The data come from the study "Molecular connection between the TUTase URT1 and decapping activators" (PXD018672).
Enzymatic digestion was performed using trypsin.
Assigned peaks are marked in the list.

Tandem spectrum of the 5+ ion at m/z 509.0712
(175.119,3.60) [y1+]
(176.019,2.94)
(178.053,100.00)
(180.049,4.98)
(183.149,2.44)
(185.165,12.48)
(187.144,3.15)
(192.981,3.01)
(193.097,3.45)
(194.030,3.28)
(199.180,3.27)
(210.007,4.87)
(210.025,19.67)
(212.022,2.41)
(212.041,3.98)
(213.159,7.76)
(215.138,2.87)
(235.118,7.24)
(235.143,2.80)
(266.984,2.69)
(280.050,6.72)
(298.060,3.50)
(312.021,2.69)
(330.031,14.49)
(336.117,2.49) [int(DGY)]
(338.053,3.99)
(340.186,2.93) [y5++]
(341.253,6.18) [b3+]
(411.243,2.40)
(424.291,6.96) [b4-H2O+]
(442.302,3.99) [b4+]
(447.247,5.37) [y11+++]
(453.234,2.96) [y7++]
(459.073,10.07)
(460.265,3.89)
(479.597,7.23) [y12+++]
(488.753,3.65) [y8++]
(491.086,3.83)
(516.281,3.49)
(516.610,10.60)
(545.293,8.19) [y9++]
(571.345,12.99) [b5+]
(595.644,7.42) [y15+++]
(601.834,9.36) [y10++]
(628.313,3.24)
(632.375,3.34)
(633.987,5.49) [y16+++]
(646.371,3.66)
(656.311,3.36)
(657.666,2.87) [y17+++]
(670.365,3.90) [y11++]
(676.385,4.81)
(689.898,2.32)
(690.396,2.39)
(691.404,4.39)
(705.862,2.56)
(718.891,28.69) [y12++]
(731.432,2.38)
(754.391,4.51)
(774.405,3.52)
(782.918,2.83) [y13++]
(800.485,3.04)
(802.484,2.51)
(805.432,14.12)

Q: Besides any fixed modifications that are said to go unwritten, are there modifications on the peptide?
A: None to report.

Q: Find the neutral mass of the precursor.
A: 2540.320 Da, calculated as (m/z − 1.00728) × 5.

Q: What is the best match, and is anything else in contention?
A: KLVTEADGYQPHLIAPEQGYRR - confident, 99%

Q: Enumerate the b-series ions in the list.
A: b3, b4 and b5.

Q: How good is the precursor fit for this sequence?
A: Referenced to the computed m/z of 509.0700, the error is +2.4 ppm.

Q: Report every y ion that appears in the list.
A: y1, y5, y7, y8, y9, y10, y11, y12, y13, y15, y16 and y17.